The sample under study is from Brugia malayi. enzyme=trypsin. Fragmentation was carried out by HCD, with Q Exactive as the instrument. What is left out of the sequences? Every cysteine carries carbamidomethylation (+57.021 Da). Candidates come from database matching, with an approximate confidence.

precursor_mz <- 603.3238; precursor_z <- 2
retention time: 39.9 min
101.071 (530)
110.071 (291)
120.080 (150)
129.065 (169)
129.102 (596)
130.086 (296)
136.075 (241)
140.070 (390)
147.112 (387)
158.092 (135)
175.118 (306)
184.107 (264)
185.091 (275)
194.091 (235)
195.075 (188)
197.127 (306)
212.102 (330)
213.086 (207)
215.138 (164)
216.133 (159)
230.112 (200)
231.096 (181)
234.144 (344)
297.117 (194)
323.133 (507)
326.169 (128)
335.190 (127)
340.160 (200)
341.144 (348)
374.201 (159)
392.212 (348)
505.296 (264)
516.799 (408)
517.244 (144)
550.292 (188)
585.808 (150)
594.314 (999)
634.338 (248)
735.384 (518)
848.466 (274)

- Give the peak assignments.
  147.112 → y1 +K
234.144 → y2 +S
335.190 → y3 +T
392.212 → y4 +G
505.296 → y5 +I
634.338 → y6 +E
735.384 → y7 +T
848.466 → y8 +L
230.112 → b2 +QT
129.102 → y1-H2O
130.086 → y1-NH3
216.133 → y2-H2O
374.201 → y4-H2O
212.102 → b2-H2O
213.086 → b2-NH3
340.160 → b3-H2O
341.144 → b3-NH3
101.071 → a1
594.314 → precursor-H2O²⁺
197.127 → LT-H2O internal
215.138 → LT internal
231.096 → TE internal

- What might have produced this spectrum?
  - QTQLTEIGTSK - almost certain, 99%

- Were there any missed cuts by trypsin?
  None were missed.